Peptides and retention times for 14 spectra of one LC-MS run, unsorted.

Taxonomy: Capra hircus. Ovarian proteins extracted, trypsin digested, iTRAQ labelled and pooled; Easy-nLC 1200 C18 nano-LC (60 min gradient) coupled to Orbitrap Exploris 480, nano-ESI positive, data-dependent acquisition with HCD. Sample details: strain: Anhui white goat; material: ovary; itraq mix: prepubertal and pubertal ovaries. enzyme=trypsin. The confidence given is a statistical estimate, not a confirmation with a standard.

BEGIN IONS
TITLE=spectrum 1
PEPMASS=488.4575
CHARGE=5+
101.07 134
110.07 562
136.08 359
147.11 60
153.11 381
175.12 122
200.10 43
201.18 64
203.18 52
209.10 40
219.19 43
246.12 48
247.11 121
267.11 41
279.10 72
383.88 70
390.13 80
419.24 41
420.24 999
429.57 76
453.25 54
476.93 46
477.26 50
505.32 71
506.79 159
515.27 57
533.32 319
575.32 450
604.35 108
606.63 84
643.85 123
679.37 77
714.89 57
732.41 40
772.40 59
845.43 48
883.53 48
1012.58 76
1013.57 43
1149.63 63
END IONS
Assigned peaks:
mz,ion
420.24,b1
110.07,Imm-H
575.32,y6^2
136.08,Imm-Y
533.32,b2
506.79,y5^2
101.07,Imm-Q
643.85,y7^2
175.12,y1
604.35,b3
679.37,y8^2
429.57,y7^3
1012.58,y5
279.10,int. YD
505.32,a2
383.88,y6^3
1149.63,y6
772.40,y10^2
515.27,y10^3
714.89,y9^2
453.25,y8^3
477.26,y9^3 isotope
883.53,y4
845.43,y11-17^2
476.93,y9^3
200.10,int. AQ
267.11,int. HE
209.10,int. AH
732.41,b4
Sequence: [iTRAQ8plex]-DLAQYDAAHHEEFK[iTRAQ8plex]R
Confidence: almost certain, 99%
RT: 28.9 min

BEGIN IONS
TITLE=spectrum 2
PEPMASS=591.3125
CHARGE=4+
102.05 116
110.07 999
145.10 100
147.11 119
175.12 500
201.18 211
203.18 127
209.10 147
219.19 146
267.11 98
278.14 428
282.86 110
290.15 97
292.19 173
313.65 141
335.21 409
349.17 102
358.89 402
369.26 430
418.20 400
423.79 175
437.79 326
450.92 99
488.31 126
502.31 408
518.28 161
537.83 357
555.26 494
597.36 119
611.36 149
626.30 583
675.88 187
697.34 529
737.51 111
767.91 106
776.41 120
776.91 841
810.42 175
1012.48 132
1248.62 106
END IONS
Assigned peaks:
mz,ion
110.07,Imm-H
776.91,b8^2
626.30,y5
697.34,y6
175.12,y1
555.26,y4
369.26,b1^2
278.14,y4^2
335.21,b3^3
502.31,b3^2
358.89,b4^3
418.20,y3
537.83,b4^2
437.79,b2^2
675.88,b6^2
810.42,y7
292.19,b2^3
518.28,b8^3
611.36,b5^2
209.10,int. AH
313.65,y5^2
1012.48,y9
102.05,Imm-E
737.51,b1
767.91,b8-18^2
349.17,y6^2
450.92,b6^3
267.11,int. HE
290.15,y2
Sequence: [iTRAQ8plex]-K[iTRAQ8plex]HEAFESDLAAHQDR
Confidence: almost certain, 99%
RT: 25.6 min

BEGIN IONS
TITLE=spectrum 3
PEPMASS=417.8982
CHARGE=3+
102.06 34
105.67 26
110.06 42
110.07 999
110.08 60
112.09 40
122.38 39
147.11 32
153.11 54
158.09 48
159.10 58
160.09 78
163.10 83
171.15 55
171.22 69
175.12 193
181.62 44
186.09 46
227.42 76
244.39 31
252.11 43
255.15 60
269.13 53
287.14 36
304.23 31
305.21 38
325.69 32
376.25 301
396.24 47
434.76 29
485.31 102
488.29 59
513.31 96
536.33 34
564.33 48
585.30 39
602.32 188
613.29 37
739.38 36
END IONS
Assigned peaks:
mz,ion
110.07,Imm-H
376.25,b1
175.12,y1
602.32,y5
485.31,a2
513.31,b2
488.29,y4
158.09,y1-17
186.09,int. NA
252.11,int. HN
112.09,Imm-R-17
585.30,y5-17
739.38,y6
287.14,y2-17
102.06,Imm-E
325.69,b3^2
Sequence: [iTRAQ8plex]-AHHNALER
Confidence: almost certain, 98%
RT: 13.5 min

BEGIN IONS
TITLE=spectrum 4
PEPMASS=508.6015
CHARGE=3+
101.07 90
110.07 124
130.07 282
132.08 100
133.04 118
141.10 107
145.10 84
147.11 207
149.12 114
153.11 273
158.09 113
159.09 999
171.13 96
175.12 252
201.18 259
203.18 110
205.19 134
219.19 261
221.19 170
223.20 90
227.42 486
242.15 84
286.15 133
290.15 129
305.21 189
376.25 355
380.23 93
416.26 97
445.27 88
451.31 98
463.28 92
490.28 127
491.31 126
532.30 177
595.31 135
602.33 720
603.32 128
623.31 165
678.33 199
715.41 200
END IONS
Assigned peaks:
mz,ion
159.09,Imm-W
602.33,y5
376.25,b1
175.12,y1
715.41,y6
623.31,b3
595.31,a3
286.15,y2-17
133.04,Imm-C(cam)
158.09,y1-17
416.26,y3
463.28,b2
101.07,Imm-Q
445.27,b2-18
242.15,int. LQ
Sequence: [iTRAQ8plex]-ASC[Carbamidomethyl]WLGELQR
Confidence: almost certain, 99%
RT: 46.3 min

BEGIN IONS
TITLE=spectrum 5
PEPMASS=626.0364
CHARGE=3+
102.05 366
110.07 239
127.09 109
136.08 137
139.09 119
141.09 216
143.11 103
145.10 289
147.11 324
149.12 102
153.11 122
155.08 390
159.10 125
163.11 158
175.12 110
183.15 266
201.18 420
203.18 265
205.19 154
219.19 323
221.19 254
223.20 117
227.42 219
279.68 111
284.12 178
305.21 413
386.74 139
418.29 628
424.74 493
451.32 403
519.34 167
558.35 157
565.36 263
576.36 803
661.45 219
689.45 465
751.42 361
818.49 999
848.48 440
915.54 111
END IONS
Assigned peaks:
mz,ion
818.49,b5
576.36,b3
418.29,b1
424.74,y5^2
689.45,b4
848.48,y5
451.32,y1
155.08,int. PG
102.05,Imm-E
751.42,y4
565.36,y2
661.45,a4
284.12,int. PGE
519.34,b2
558.35,b3-18
915.54,b6
127.09,int. PG-28
Sequence: [iTRAQ8plex]-ITGIEPLPGENK[iTRAQ8plex]
Confidence: almost certain, 99%
RT: 42.6 min

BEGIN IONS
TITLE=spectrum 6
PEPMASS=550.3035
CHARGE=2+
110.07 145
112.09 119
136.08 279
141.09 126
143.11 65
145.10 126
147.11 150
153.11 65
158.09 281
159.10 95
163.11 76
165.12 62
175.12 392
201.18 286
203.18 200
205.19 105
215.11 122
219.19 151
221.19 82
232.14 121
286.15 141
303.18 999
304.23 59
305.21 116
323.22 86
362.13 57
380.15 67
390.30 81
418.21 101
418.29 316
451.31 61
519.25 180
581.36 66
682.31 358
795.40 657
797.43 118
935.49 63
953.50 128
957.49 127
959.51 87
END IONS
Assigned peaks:
mz,ion
303.18,y3
175.12,y1
682.31,y6
418.29,b1
158.09,y1-17
136.08,Imm-Y
519.25,y5
286.15,y3-17
215.11,y2-17
232.14,y2
112.09,Imm-R-17
797.43,b4
305.21,cleaved tag
418.21,y4
390.30,a1
380.15,int. YTD
581.36,b2
362.13,int. YTD-18
Sequence: [iTRAQ8plex]-IYTDAGR
Confidence: almost certain, 99%
RT: 26.3 min

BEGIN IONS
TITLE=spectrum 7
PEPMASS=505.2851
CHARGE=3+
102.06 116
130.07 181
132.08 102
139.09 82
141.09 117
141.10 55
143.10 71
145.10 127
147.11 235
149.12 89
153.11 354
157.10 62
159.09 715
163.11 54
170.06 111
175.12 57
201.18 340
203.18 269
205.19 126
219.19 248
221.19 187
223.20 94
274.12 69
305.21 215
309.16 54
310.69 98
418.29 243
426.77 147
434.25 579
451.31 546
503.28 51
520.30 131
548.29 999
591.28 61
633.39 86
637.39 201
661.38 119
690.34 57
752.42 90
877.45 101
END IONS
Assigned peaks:
mz,ion
548.29,b2
159.09,Imm-W
434.25,b1
451.31,y1
305.21,cleaved tag
637.39,y2
520.30,a2
661.38,b3
102.06,Imm-E
877.45,b5
310.69,y2-17^2
752.42,y3
633.39,a3
Sequence: [iTRAQ8plex]-ENITDWK[iTRAQ8plex]
Confidence: almost certain, 99%
RT: 37.2 min

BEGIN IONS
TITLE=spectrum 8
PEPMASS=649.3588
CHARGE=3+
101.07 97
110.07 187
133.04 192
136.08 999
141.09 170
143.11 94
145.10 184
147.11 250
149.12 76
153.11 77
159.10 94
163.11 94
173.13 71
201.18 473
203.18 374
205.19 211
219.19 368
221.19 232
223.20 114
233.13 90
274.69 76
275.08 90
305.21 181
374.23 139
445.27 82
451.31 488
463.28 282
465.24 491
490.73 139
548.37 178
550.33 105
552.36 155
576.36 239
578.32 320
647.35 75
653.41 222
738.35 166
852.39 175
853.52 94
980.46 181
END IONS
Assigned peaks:
mz,ion
465.24,b1
451.31,y1
578.32,b2
653.41,y3
133.04,Imm-C(cam)
980.46,b5
305.21,cleaved tag
852.39,b4
738.35,b3
552.36,y2
550.33,a2
101.07,Imm-Q
853.52,y5
Sequence: [iTRAQ8plex]-C[Carbamidomethyl]IC[Carbamidomethyl]NQLSLTTK[iTRAQ8plex]
Confidence: almost certain, 99%
RT: 38.7 min

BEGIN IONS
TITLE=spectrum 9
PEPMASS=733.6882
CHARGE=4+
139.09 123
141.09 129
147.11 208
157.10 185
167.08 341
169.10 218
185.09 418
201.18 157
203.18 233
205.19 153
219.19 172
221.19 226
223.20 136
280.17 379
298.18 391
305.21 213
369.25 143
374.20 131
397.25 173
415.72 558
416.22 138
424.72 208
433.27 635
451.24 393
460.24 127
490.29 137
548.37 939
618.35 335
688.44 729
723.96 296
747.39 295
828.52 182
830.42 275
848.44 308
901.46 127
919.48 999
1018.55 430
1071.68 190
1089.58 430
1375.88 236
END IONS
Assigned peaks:
mz,ion
919.48,b6
548.37,y2
688.44,y7^2
433.27,b1
1018.55,b7
1089.58,b8
185.09,int. PS
298.18,int. PSL
280.17,int. PSL-18
167.08,int. PS-18
618.35,b3
848.44,b5
723.96,y8^2
747.39,b4
830.42,b5-18
1375.88,y7
169.10,int. AP
157.10,int. PS-28
828.52,int. PALNK[iTRAQ8plex]
397.25,int. PSLV
490.29,b2
901.46,b6-18
Sequence: [iTRAQ8plex]-QGQETAVAPSLVAPALNK[iTRAQ8plex]PK[iTRAQ8plex]
Confidence: almost certain, 99%
RT: 40.6 min

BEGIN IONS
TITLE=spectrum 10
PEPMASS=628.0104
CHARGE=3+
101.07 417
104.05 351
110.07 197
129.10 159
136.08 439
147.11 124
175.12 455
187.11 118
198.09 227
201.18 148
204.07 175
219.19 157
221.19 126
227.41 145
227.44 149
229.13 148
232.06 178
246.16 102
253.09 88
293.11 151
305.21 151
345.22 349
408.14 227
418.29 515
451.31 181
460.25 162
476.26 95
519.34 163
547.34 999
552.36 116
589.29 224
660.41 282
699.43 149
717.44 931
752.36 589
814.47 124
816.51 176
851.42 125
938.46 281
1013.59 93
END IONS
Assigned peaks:
mz,ion
547.34,b2
717.44,b4
752.36,y6
418.29,b1
175.12,y1
136.08,Imm-Y
101.07,Imm-Q
345.22,y3
660.41,b3
938.46,y8
408.14,int. YED
589.29,y5
816.51,b5
519.34,a2
460.25,y4
293.11,int. YE
699.43,b4-18
229.13,y2-17
851.42,y7
187.11,int. SV
246.16,y2
1013.59,b7-18
Sequence: [iTRAQ8plex]-LEIGVQSVYEDVAR
Confidence: almost certain, 99%
RT: 53.5 min

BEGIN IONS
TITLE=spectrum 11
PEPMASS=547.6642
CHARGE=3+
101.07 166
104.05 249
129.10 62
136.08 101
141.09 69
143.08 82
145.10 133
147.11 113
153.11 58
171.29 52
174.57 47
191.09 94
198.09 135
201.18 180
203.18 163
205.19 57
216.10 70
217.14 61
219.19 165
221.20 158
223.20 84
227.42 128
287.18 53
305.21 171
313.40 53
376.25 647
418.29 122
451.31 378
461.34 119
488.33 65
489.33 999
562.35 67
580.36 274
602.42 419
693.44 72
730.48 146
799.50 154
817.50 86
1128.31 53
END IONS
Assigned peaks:
mz,ion
489.33,b2
376.25,b1
602.42,b3
451.31,y1
580.36,y2
104.05,Imm-M
305.21,cleaved tag
101.07,Imm-Q
799.50,b5-18
730.48,b4
461.34,a2
817.50,b5
693.44,y3
562.35,y2-18
Sequence: [iTRAQ8plex]-ALIQSMLEK[iTRAQ8plex]
Confidence: almost certain, 99%
RT: 50.1 min

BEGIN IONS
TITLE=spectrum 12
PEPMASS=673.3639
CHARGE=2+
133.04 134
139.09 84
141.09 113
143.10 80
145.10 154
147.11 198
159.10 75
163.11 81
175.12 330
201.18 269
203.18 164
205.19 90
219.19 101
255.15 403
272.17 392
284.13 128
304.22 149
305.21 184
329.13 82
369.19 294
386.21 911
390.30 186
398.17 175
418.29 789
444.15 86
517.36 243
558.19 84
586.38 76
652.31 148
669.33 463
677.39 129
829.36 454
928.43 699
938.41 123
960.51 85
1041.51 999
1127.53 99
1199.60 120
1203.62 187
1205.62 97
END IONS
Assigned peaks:
mz,ion
386.21,y3
418.29,b1
928.43,y8
669.33,y6
829.36,y7
255.15,y2-17
272.17,y2
175.12,y1
369.19,y3-17
517.36,b2
390.30,a1
398.17,int. PADN
652.31,y6-17
133.04,Imm-C(cam)
677.39,b3
444.15,int. C[Carbamidomethyl]PAD
960.51,b6
329.13,int. C[Carbamidomethyl]PA
Sequence: [iTRAQ8plex]-LVC[Carbamidomethyl]PADNPR
Confidence: almost certain, 99%
RT: 29.4 min

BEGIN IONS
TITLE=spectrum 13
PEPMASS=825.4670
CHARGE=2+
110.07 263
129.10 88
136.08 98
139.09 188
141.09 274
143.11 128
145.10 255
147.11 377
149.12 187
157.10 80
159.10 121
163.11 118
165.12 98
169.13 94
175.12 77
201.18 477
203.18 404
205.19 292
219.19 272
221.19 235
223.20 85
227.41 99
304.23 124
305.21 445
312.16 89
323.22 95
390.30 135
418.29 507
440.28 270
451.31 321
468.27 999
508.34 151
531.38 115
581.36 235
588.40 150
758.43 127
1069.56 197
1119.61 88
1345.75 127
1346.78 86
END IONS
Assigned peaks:
mz,ion
468.27,b1
305.21,cleaved tag
451.31,y1
440.28,a1
581.36,b2
1069.56,y7
508.34,y2
758.43,y4
136.08,Imm-Y
312.16,int. PVD
Sequence: [iTRAQ8plex]-YIPVDSYGK[iTRAQ8plex]
Confidence: almost certain, 99%
RT: 38.8 min

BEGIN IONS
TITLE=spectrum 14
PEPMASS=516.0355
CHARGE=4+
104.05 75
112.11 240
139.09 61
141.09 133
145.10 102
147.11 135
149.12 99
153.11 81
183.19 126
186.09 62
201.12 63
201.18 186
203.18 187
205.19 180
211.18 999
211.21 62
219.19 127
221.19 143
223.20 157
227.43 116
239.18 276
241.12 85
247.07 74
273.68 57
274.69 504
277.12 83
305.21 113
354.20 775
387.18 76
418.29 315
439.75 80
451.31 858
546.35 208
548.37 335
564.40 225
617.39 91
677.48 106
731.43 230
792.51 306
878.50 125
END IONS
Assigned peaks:
mz,ion
451.31,y1
274.69,y2^2
548.37,y2
418.29,b1
731.43,b4
546.35,b2
878.50,b5
305.21,cleaved tag
617.39,b3
104.05,Imm-M
Sequence: [iTRAQ8plex]-LQANFFEMDIPK[iTRAQ8plex]
Confidence: almost certain, 99%
RT: 55.0 min